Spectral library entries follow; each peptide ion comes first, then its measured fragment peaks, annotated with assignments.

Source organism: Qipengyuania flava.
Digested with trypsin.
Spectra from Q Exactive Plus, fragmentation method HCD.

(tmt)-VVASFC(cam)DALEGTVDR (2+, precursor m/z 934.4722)
'103.824','0.05'; '103.831','0.11'; '103.887','0.13'; '103.943','0.08'; '110.071','0.04'; '112.087','0.09' imm(R-NH3);
'120.080','0.23' imm(F); '136.075','0.13'; '155.081','0.04'; '157.108','0.04' y(1)-H2O; '169.133','0.05'; '175.118','0.86' y(1);
'188.160','0.08'; '197.128','0.05'; '230.169','1.00' cleaved tag; '243.133','0.04' int. LE; '273.119','0.04' y(2)-NH3; '301.243','0.42' a(1);
'304.160','0.05'; '329.238','0.70' b(1); '376.275','0.26'; '400.314','0.04' a(2); '428.305','0.42' b(2); '473.255','0.16';
'480.243','0.05'; '494.275','0.05'; '499.346','0.27' b(3); '505.322','0.05'; '544.292','0.09'; '547.282','0.34' y(5);
'586.376','0.17' b(4); '657.376','0.18'; '658.396','0.04'; '733.446','0.05' b(5); '738.406','0.09'; '770.457','0.12';
'860.442','0.43' y(8); '879.405','0.13'; '925.469','0.10' parent-H2O^2; '975.462','0.10' y(9); '976.448','0.04'; '993.450','0.11';
'1003.021','0.04'; '1008.494','0.24' b(7); '1010.521','0.08'; '1079.536','0.14' b(8); '1111.060','0.05'; '1135.495','0.04' y(10);
'1163.540','0.05'; '1192.602','0.10' b(9); '1282.555','0.04' y(11); '1292.651','0.13'; '1321.656','0.04' b(10); '1322.677','0.04';
'1369.616','0.17' y(12); '1378.693','0.04' b(11); '1440.633','0.19' y(13); '1539.705','0.22' y(14); '1540.709','0.27' y(14) 13C; '1693.808','0.05' b(14);
'1694.802','0.11'; '1710.844','0.18'; '1711.815','0.26'; '1713.806','0.13'
Conf.: 0.99

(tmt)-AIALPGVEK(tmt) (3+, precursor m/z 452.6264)
'100.916','0.01'; '102.055','0.01' imm(E); '111.096','0.01'; '120.081','0.02'; '155.081','0.34' int. PG; '175.118','0.04';
'191.454','0.01'; '226.155','0.07'; '230.170','0.24' cleaved tag; '241.354','0.01'; '244.156','0.02' y(2)-H2O^2; '254.150','0.07' int. PGV;
'273.211','0.04' a(1); '294.926','0.01'; '296.140','0.01'; '297.211','0.01'; '301.207','0.20' b(1); '315.258','0.01';
'367.740','0.01'; '375.274','0.01'; '376.275','0.38' y(1); '379.732','0.17' y(5)^2; '386.296','0.06' a(2); '400.275','0.01';
'413.304','0.05'; '414.290','0.43' b(2); '457.334','0.08' a(3); '470.283','0.01'; '484.324','0.02'; '485.254','0.02';
'485.327','1.00' b(3); '487.306','0.09' y(2)-H2O; '491.280','0.05'; '498.270','0.02'; '505.317','0.55' y(2); '570.416','0.07' a(4);
'598.411','0.51' b(4); '604.385','0.16' y(3); '643.397','0.02' y(4)-H2O; '661.406','0.45' y(4); '663.407','0.02'; '695.471','0.01';
'752.486','0.15' b(6); '758.463','0.09' y(5); '759.441','0.01'; '1057.096','0.01'
Conf.: 0.99

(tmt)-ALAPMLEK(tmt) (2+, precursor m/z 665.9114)
'120.081','0.09'; '175.118','0.14'; '175.156','0.16'; '188.159','0.09'; '229.101','0.04' int. PM; '229.167','0.03';
'230.170','1.00' cleaved tag; '248.181','0.03'; '273.211','0.18' a(1); '301.206','0.55' b(1); '312.153','0.03'; '315.258','0.04';
'342.184','0.03' int. PML; '343.254','0.11'; '369.175','0.04'; '376.275','0.42' y(1); '386.293','0.13' a(2); '413.294','0.03';
'414.290','0.74' b(2); '456.338','0.04'; '457.334','0.10' a(3); '477.323','0.03'; '484.328','0.03'; '485.327','0.78' b(3);
'486.259','0.03'; '505.317','0.17' y(2); '576.393','0.03'; '586.359','0.03'; '594.385','0.03'; '615.652','0.04';
'616.320','0.13'; '616.830','0.11'; '618.399','0.17' y(3); '630.326','0.22'; '630.662','0.32'; '630.996','0.11';
'637.356','0.09'; '656.891','0.03'; '658.324','0.04'; '688.367','0.03'; '689.371','0.04'; '713.419','0.14' b(5);
'749.441','0.04' y(4); '826.501','0.08' b(6); '846.492','0.78' y(5); '846.645','0.03'; '858.411','0.03'; '866.436','0.04';
'866.925','0.03'; '867.426','0.04'; '877.461','0.08'; '917.527','0.27' y(6); '929.527','0.03'; '955.543','0.08' b(7);
'956.527','0.08'; '973.568','0.04'; '1030.609','0.12' y(7); '1031.625','0.06'; '1074.532','0.03'; '1101.653','0.13';
'1171.634','0.03'; '1172.673','0.25'; '1173.678','0.42'; '1174.686','0.43'
Conf.: 0.99

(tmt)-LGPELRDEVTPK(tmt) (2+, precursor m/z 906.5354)
'100.727','0.37'; '100.776','0.16'; '100.783','0.43'; '100.838','0.15'; '110.071','0.09'; '123.921','0.07';
'136.076','0.09'; '166.589','0.07'; '175.119','0.09'; '209.447','0.08'; '216.734','0.08'; '230.169','0.93' cleaved tag;
'248.181','0.38'; '277.013','0.09'; '315.258','0.16' a(1); '343.255','0.18' b(1); '376.276','0.18' y(1); '377.580','0.07';
'397.081','0.08'; '405.388','0.08'; '434.110','0.09'; '473.330','1.00' y(2); '574.375','0.12' y(3); '593.852','0.13' y(8)^2;
'626.370','0.17' b(4); '670.380','0.11' b(10)^2; '705.400','0.10'; '802.492','0.10' y(5); '828.474','0.12'; '876.513','0.12';
'878.446','0.15'; '884.522','0.50'; '898.019','0.73' parent-NH3^2; '943.538','0.09'; '1010.574','0.33' b(7); '1139.636','0.10' b(8);
'1186.677','0.11' y(8); '1192.353','0.09'; '1339.746','0.12' b(10); '1455.745','0.10'; '1469.817','0.11' y(11); '1581.286','0.11';
'1653.914','0.14'; '1654.932','0.61'; '1657.920','0.16'
Conf.: 0.99